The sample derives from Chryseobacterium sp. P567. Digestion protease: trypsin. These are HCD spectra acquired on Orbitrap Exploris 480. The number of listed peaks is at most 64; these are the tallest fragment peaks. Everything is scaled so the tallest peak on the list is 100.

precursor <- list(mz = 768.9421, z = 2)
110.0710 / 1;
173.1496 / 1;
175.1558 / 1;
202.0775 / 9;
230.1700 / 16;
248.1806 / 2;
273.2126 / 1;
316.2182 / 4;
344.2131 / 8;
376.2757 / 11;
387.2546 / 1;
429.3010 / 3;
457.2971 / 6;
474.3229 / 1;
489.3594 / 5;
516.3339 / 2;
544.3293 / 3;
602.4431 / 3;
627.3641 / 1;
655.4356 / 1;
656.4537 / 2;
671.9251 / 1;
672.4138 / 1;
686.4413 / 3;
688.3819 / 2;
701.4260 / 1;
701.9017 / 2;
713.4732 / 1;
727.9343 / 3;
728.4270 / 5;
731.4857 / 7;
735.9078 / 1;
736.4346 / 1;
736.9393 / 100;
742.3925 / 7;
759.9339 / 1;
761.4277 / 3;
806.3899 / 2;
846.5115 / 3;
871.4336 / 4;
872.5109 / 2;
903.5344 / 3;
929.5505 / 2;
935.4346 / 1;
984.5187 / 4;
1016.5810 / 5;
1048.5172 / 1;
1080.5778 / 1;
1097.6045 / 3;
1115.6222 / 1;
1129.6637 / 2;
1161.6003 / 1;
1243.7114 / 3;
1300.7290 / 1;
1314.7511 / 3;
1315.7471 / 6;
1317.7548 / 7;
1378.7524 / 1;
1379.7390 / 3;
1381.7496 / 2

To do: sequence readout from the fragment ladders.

Precursor (2+) at m/z 768.9421: neutral mass 1535.870 Da.

y ladder as read from the C-terminus, with water plus a proton (19.018) as the base:
y1 376.2757: +357.2579 = K(+229.16)
y2 489.3594: +113.0837 = L/I
y3 602.4431: +113.0837 = L/I
y4 731.4857: +129.0426 = E
y5 846.5115: +115.0258 = D
y7 1080.5778: +234.0663 = perhaps M(+15.99) + S (order unknown)
Taking the last y ion from MH+ leaves 456.30 = perhaps A + R, or L/I + N, or Q + V, after taking off the terminal +229.16 (order unknown)

We read the b series from the N-terminus, starting from a proton (1.007):
b1 344.2131: +343.2058 = N with the terminal +229.16
b2 457.2971: +113.0840 = L/I
b3 544.3293: +87.0322 = S
b5 806.3899: +262.0606 = perhaps D + M(+15.99) (order unknown)
b6 935.4346: +129.0447 = E
b7 1048.5172: +113.0826 = L/I
b8 1161.6003: +113.0831 = L/I
MH+ minus water minus the last b ion: 357.27 = K(+229.16)

Given the precursor mass, the b ion at 544.3293 and the y ion at 846.5115 break bonds that are 147.04 apart: M(+15.99)

The peptide (tmt)-NLSM(ox)DELLK(tmt) is the match, with a theoretical mass of 1535.863 Da. Telling L from I takes more than these masses.

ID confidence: 99%
Peaks accounted for: tag ion = 230.1700; a1 = 316.2182; b1 = 344.2131; y1 = 376.2757; a2 = 429.3010; b2 = 457.2971; y2 = 489.3594; a3 = 516.3339; b3 = 544.3293; y3 = 602.4431; b4-CH4SO = 627.3641; y4-H2O = 713.4732; y4 = 731.4857; precursor-CH4SO²⁺ = 736.9393; b5-CH4SO = 742.3925; precursor-H2O²⁺ = 759.9339; b5 = 806.3899; y5 = 846.5115; b6-CH4SO = 871.4336; y6-CH4SO = 929.5505; b6 = 935.4346; b7-CH4SO = 984.5187; y7-CH4SO = 1016.5810; b7 = 1048.5172; y7 = 1080.5778; b8-CH4SO = 1097.6045; y8-CH4SO = 1129.6637; b8 = 1161.6003